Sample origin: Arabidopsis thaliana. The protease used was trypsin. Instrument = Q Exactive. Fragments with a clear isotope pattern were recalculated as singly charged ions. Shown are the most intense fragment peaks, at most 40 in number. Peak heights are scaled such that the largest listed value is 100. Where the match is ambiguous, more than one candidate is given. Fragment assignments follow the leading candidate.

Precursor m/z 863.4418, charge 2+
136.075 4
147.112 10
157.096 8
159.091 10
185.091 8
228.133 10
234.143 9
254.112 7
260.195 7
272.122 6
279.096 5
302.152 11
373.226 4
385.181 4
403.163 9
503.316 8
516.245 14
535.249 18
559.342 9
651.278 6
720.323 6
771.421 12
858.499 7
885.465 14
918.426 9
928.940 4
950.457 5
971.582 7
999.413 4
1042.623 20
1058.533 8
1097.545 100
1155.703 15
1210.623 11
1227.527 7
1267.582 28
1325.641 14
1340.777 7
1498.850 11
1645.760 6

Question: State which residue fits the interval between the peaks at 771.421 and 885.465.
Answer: The spacing comes out at 114.044. That corresponds to asparagine (N), residue mass 114.043.

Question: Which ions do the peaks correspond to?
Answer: 147.112 y1 | 260.195 y2 | 559.342 y5 | 771.421 y7 | 885.465 y8 | 1097.545 y10 | 1210.623 y11 | 1325.641 y12 | 302.152 b3 | 516.245 b5 | 403.163 internal-GMVD

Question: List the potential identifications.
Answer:
#1 IGMVDLPDNPDGELIK - very high

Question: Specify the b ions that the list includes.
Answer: b3 and b5.

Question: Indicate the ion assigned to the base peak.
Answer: The m/z 1097.545 peak is y10, meaning the last 10 residues (PDNPDGELIK), charge 1+.

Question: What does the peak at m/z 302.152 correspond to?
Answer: At m/z 302.152 the ion is b3, which denotes the first 3 residues (IGM), charge 1+.